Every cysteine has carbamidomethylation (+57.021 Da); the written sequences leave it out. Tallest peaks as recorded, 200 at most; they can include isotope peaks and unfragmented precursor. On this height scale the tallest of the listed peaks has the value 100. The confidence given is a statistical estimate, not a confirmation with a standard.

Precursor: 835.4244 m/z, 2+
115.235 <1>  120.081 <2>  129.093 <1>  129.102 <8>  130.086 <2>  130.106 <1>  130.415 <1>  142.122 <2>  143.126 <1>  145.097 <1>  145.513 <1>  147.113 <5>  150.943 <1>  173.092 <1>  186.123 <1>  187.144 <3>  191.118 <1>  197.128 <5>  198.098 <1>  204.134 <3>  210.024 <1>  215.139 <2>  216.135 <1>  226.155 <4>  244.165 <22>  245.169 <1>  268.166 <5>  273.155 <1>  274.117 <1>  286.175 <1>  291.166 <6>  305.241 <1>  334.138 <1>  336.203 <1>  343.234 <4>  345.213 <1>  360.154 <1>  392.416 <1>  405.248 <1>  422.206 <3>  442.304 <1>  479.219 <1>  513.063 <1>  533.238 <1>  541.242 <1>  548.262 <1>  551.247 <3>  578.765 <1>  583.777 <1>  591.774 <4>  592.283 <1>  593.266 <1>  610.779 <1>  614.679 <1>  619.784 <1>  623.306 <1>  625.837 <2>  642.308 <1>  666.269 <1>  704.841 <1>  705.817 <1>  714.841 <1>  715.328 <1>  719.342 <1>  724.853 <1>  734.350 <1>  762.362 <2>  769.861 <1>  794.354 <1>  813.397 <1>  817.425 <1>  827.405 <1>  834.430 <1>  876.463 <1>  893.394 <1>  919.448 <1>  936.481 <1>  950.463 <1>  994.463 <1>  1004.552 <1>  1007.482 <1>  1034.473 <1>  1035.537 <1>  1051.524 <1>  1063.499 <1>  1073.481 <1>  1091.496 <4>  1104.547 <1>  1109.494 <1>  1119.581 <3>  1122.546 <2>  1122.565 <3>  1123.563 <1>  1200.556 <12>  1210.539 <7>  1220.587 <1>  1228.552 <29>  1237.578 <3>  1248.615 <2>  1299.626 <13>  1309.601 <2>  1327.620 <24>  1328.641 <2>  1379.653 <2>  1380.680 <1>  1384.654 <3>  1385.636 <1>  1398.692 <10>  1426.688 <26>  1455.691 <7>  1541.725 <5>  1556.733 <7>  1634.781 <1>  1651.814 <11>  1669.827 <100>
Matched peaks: y1 +K (147.113), y2 +P (244.165), y3 +V (343.234), y4 +V (442.304), b9 (893.394), b11 +PT (1091.496), b12 +H (1228.552), b13 +V (1327.620), b14 +V (1426.688), y1-H2O (129.102), y1-NH3 (130.086), y2-H2O (226.155), b3-H2O (274.117), b11-H2O (1073.481), b12-H2O (1210.539), b13-H2O (1309.601), b14-H2O(2+) (704.841), a11 (1063.499), a12 (1200.556), a13 (1299.626), a14 (1398.692), HVV internal (336.203), Imm-F (120.081), y1-H2O M+1 (130.106), y2 M+1 (245.169)
Best candidate: FSGAAGDRMPTHVVPK (90%)
Calculated monoisotopic mass: 1668.8406 Da
Matched intensity: 45%
Backbone bonds with an ion: 6 of 15
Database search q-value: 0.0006
Source protein: UMOD/GP2/OIT3-like D8C domain-containing protein (NEMVEDRAFT_v1g242253, A7S1S9)
Taxon: Nematostella vectensis
Measured neutral mass: 1668.834 Da

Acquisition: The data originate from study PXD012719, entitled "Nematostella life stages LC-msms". Derived from Nematostella vectensis. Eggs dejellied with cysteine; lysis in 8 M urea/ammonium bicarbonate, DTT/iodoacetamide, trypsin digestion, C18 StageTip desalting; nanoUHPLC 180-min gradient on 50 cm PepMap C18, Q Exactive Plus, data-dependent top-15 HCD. Proteolytic enzyme: trypsin. Fragments with a clear isotope pattern were recalculated as singly charged ions.